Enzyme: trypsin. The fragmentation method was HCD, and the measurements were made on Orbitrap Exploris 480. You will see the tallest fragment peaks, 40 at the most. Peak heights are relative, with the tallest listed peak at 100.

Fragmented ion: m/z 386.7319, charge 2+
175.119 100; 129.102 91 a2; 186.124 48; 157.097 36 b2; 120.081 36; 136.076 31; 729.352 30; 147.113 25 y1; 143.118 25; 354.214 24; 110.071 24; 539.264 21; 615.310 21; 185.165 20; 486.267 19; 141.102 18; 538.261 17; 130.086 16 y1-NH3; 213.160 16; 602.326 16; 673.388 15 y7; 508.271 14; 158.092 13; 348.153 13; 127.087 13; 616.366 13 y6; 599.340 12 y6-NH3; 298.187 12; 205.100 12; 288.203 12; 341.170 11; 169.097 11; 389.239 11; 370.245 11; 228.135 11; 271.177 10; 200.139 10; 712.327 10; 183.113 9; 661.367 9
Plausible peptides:
* VGDVVGVK 0.75
Observed mass: 771.449 Da